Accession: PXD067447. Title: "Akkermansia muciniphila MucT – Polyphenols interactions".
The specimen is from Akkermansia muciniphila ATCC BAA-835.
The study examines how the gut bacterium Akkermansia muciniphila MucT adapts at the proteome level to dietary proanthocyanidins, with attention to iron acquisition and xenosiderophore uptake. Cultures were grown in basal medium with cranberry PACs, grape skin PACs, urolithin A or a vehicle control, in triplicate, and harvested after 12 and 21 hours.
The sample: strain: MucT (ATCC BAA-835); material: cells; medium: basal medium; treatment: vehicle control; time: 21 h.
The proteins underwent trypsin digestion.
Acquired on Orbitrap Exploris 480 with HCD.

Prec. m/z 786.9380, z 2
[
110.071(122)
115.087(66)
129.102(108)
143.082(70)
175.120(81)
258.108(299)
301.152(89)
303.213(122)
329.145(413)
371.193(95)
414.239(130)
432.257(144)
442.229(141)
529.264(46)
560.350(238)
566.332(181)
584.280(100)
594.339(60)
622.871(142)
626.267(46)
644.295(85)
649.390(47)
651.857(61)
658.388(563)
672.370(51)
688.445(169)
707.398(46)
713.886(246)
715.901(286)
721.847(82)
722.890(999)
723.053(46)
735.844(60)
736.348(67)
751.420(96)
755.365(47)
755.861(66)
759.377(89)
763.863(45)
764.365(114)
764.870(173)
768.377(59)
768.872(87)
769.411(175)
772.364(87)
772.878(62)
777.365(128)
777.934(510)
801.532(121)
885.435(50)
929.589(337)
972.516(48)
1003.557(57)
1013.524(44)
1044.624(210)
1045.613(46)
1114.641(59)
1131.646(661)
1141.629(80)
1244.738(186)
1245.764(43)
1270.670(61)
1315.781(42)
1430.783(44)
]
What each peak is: {"y2 +RK": 303.213, "y3 +E": 432.257, "y4 +K": 560.350, "y5 +K": 688.445, "y6 +L": 801.532, "y7 +Q": 929.589, "y8 +D": 1044.624, "y9 +S": 1131.646, "y9^2": 566.332, "y10 +L": 1244.738, "y10^2": 622.871, "y11 +A": 1315.781, "y11^2": 658.388, "y12 +D": 1430.783, "y12^2": 715.901, "y13^2 +A": 751.420, "b2 +AA": 143.082, "b3 +D": 258.108, "b4 +A": 329.145, "b5 +L": 442.229, "b6 +S": 529.264, "b7 +D": 644.295, "b9 +QL": 885.435, "b10 +K": 1013.524, "b11 +K": 1141.629, "b12 +E": 1270.670, "b13^2 +R": 713.886, "y1-H2O": 129.102, "y11-H2O^2": 649.390, "y12-NH3^2": 707.398, "a2": 115.087, "a4": 301.152, "prec-H2O^2": 777.934, "internal ADAL": 371.193}
Call: AADALSDQLKKERK
How sure: high
Close rivals: none close
Modified residues: none
Formula: C66H117N21O23
Theoretical neutral mass: 1571.8631 Da
Precursor mass error: -1.1 ppm
Intensity explained: 65%
Backbone bonds with an ion: 13 of 13
Organism: Akkermansia muciniphila
Neutral mass: 1571.861 Da
Order taken from the database: none